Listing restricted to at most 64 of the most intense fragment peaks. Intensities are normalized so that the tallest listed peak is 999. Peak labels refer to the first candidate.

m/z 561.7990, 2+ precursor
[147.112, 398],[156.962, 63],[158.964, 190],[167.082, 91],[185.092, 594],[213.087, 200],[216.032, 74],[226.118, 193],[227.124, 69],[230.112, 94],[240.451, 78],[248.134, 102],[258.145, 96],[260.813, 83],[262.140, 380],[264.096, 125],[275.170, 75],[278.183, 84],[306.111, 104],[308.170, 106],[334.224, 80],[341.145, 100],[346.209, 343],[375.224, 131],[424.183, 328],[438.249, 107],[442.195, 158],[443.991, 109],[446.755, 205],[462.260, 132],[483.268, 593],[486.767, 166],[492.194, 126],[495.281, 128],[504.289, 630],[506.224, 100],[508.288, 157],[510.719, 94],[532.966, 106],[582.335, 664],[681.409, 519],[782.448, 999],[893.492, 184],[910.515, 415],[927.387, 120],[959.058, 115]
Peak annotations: 782.448: y7; 582.335: y5; 504.289: y9(2+); 185.092: a2; 483.268: y4; 681.409: y6; 910.515: y8; 147.112: y1; 346.209: y3; 424.183: b4-H2O; 446.755: y8-H2O(2+); 213.087: b2; 226.118: int PQ; 893.492: y8-NH3; 442.195: b4; 495.281: y9-H2O(2+); 308.170: int VHA; 341.145: b3; 258.145: y2-NH3; 230.112: int QT; 275.170: y2; 227.124: int PQ iso1
Peptide: DPQTVVHAQK
Certainty: very high, 99%
Modifications: none
Monoisotopic mass: 1121.5829 Da
Mass error: +0.5 ppm
Protein: NadR/Ttd14 AAA domain-containing protein (B9G79_07265, A0A1Z3N7F6)
Residues: 52-61
Taxon: Bdellovibrio bacteriovorus

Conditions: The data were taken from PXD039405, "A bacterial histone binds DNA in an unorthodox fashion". Cleaved with trypsin. Fragmentation mode: HCD.